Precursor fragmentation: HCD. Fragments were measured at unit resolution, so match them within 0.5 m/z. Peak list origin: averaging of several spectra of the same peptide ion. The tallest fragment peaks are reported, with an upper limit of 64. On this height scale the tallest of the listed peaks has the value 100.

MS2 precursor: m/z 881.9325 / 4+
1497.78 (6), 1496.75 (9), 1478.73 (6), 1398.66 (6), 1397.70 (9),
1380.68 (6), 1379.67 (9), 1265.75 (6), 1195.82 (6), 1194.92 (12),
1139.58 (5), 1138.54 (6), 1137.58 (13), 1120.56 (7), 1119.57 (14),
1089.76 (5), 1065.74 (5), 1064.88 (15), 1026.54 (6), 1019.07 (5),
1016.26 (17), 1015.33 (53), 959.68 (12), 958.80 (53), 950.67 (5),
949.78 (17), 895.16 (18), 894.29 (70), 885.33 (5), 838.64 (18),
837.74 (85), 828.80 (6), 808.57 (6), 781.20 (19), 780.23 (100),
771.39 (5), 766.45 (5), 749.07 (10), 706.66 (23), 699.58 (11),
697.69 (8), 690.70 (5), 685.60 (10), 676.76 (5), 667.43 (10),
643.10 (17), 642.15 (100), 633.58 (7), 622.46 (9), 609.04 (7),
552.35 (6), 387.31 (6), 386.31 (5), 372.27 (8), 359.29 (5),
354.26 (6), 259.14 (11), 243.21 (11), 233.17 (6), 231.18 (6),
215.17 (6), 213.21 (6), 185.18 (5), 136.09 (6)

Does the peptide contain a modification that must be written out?
Modifications to report: none.

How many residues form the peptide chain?
Length: 30 residues.

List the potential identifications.
#1 EELVDGQHNDPYVLELDFEPFNVSVPRPNR 99%

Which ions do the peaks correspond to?
* 386.31 = y3
* 642.15 = y11²⁺
* 706.66 = y12²⁺
* 780.23 = y13²⁺
* 837.74 = y14²⁺
* 894.29 = y15²⁺
* 958.80 = y16²⁺
* 1015.33 = y17²⁺
* 1064.88 = y18²⁺
* 1194.92 = y20²⁺
* 1019.07 = y26³⁺
* 1089.76 = y28³⁺
* 259.14 = b2
* 372.27 = b3
* 771.39 = b7
* 1137.58 = b10
* 1397.70 = b12
* 699.58 = b12²⁺
* 1496.75 = b13
* 749.07 = b13²⁺
* 622.46 = y5-NH3
* 808.57 = y7-NH3
* 1265.75 = y11-NH3
* 949.78 = y16-H2O²⁺
* 354.26 = b3-H2O
* 1119.57 = b10-H2O
* 1379.67 = b12-H2O
* 1478.73 = b13-H2O
* 231.18 = a2
* 136.09 = imm(Y)
* 1138.54 = b10 M+1
* 1398.66 = b12 M+1
* 1497.78 = b13 M+1